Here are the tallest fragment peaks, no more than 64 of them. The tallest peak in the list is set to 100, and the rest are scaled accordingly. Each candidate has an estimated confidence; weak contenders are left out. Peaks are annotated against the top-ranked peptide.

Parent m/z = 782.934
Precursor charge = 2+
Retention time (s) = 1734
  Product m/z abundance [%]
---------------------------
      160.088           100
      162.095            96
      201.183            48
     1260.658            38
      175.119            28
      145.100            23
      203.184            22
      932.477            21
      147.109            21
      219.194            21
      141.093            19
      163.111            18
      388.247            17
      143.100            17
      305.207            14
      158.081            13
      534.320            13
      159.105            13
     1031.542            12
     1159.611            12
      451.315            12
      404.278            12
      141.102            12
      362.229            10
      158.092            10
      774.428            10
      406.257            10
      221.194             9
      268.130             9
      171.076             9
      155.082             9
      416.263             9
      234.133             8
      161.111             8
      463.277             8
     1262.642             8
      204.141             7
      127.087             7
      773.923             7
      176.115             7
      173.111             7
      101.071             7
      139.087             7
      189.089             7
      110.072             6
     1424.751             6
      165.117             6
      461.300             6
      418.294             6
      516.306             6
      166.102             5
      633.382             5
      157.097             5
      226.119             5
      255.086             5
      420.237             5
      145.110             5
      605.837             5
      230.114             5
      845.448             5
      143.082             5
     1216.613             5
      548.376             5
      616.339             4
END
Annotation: 175.119 = y1+; 416.263 = y3+; 616.339 = y5+; 845.448 = y7+; 932.477 = y8+; 1031.542 = y9+; 1159.611 = y10+; 406.257 = b1+; 534.320 = b2+; 633.382 = b3+; 158.092 = y1-NH3+; 516.306 = b2-H2O+; 1260.658 = b9-NH3+; 773.923 = p-H2O++; 774.428 = p-NH3++; 101.071 = Q immonium
Peptide candidates:
1. (itraq8)-TQVSTQAEQLR	confident, 99%
Modifications: an iTRAQ 8-plex tag on the N-terminus
Elemental formula: C58[13C]7H113N20[15N]O23
Calculated mass: 1563.8523 Da
Matched intensity: 22%
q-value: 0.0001
Source protein: Apolipoprotein A-IV (APOA4, P06727)
Taxon: Homo sapiens
Observed mass: 1563.853 Da
Order not shown by the fragments: T5-Q6, A7-E8, Q9-L10

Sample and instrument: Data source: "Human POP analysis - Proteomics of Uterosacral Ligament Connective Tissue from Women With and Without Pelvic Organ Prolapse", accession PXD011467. Sampled organism(s): Homo sapiens. Recorded for this sample: material: uterosacral ligament connective tissue. Proteolysis: trypsin. The measurements were made on Q Exactive.